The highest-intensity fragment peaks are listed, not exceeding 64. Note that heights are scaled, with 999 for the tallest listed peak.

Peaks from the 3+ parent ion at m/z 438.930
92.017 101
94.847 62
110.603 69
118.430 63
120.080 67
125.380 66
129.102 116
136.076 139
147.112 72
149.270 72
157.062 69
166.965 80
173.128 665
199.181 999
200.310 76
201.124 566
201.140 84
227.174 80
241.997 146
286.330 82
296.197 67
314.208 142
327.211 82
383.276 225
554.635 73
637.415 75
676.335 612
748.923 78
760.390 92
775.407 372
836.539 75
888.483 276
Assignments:
ion	m/z
y1 +K	147.11
y6	676.34
y7 +V	775.41
y8 +L	888.48
b2 +II	227.17
b3 +S	314.21
y1-H2O	129.10
b3-H2O	296.20
a2	199.18
int. IS-CO	173.13
int. IS	201.12
Candidate: IISLLVSGRDNK, high, 99%
Elemental formula: C57H103N17O18; Intensity explained: 68%; Protein: Transcriptional regulator, AsnC family (NVIE_007690, A0A060HHF0); Residues: 28-39; Organism: Nitrososphaera viennensis; Residues the ladder does not order: S7-N11

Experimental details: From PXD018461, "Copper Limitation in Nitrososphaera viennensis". Taxonomy: Nitrososphaera viennensis EN76. Experimental condition: strain: EN76; material: cells; treatment: copper limitation (TETA chelator); time: 13 days; extract: TRIzol protein extract. The peptides result from digestion with trypsin. The experiment used Q Exactive Plus as its mass spectrometer. Processing: isotope clusters collapsed and converted to charge 1; other peaks left as measured.